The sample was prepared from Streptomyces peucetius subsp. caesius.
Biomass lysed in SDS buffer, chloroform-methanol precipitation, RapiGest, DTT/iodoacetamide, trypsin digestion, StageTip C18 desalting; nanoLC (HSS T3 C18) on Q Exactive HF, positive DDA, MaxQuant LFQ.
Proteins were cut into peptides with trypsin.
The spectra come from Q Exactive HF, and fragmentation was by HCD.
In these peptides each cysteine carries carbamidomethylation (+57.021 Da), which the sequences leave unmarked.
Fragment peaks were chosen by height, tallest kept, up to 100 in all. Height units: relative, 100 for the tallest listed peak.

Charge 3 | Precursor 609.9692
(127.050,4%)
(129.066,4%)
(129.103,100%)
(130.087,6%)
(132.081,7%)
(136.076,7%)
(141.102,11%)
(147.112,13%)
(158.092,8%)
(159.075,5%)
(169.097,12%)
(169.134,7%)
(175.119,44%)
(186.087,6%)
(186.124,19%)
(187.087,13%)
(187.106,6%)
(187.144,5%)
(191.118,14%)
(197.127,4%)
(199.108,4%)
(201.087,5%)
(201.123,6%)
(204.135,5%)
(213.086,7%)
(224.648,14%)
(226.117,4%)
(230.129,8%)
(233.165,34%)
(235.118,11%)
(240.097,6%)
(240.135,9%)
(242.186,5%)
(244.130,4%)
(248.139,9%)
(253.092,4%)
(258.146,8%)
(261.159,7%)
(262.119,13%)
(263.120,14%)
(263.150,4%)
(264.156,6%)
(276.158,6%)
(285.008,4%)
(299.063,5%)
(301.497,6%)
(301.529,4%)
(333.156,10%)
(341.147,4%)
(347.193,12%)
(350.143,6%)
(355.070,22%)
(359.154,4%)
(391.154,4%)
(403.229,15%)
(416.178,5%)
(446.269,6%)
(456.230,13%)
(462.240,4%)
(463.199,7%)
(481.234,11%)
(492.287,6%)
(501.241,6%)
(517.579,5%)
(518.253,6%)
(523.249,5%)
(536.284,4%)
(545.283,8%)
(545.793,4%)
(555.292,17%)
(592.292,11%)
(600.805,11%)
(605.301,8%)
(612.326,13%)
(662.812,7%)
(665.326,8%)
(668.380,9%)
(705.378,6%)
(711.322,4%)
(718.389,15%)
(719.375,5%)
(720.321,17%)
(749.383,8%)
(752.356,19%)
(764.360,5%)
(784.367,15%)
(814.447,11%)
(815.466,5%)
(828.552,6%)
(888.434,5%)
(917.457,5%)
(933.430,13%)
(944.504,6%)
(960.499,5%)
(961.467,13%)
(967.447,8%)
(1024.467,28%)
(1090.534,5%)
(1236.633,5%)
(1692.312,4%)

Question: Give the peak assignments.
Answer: 175.119 = y1; 403.229 = y3; 518.253 = y4; 665.326 = y5; 752.356 = y6; 967.447 = y8; 1024.467 = y9; 605.301 = y11^2; 662.812 = y12^2; 720.321 = y13^2; 784.367 = y14^2; 523.249 = y14^3; 261.159 = b2; 158.092 = y1-NH3; 711.322 = y13-H2O^2; 186.124 = b3-H2O^2; 244.130 = b4-NH3^2; 233.165 = a2; 359.154 = internal-KDD; 416.178 = internal-KDDG

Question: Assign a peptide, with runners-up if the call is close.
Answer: FLKDDGKGSQSFDVER, 99%
Probable co-eluting peptide: RGQNVLTQGGDEEALSR, charge 3, m/z 610.64; its peaks: 446.269 = y4; 456.230 = b4; 668.380 = b6; 933.430 = y9